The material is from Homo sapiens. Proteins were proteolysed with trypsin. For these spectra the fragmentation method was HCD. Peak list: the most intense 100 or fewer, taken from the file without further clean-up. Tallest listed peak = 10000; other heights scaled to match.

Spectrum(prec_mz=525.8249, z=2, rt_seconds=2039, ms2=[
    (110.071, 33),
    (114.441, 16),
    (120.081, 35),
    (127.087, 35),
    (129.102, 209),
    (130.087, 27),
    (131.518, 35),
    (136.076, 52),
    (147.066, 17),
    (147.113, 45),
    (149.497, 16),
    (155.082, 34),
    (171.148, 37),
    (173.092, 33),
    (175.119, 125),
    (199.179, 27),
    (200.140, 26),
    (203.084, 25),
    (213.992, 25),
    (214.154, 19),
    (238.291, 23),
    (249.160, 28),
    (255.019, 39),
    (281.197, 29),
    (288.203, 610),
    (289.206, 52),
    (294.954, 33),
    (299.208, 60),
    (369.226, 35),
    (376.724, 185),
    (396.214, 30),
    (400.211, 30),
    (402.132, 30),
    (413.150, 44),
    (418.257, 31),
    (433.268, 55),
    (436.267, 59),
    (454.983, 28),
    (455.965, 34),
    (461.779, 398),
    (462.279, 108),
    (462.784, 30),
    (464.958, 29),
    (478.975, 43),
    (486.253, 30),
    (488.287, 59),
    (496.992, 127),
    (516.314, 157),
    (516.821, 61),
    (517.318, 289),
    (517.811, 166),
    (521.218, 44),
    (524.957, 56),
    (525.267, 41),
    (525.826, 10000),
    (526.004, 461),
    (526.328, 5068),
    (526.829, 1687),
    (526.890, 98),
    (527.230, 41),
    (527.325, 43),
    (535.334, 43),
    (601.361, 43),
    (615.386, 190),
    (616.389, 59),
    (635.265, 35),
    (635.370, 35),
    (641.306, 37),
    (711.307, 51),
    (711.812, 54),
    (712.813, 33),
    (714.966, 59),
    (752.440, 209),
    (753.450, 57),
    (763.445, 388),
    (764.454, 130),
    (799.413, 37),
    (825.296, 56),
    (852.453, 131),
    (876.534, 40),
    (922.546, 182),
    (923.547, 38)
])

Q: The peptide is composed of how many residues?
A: The peptide has 9 residues.

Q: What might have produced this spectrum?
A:
- KGLHVVEIR 99%

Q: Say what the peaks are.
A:
ion	m/z
parent²⁺	525.826
parent²⁺ 13C	526.328
parent²⁺ 13C2	526.829
y(2)	288.203
y(8)²⁺	461.779
b(7)	763.445
parent-NH3²⁺	517.318
y(6)	752.440
y(5)	615.386
y(6)²⁺	376.724
y(8)	922.546
y(4)	516.314
b(7) 13C	764.454
y(1)	175.119
y(8)²⁺ 13C	462.279
b(3)	299.208
b(4)	436.267
y(5) 13C	616.389
y(6) 13C	753.450
y(7)²⁺	433.268
y(2) 13C	289.206
b(5)	535.334
b(8)	876.534
y(8) 13C	923.547
immonium H	110.071
b(4)-H2O	418.257
y(8)²⁺ 13C2	462.784
b(3)-H2O	281.197

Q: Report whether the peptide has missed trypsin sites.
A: Yes, 1: after K1.

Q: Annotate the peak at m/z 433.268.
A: The identity of the m/z 433.268 peak is y(7)²⁺: the last 7 residues (LHVVEIR), charge 2+.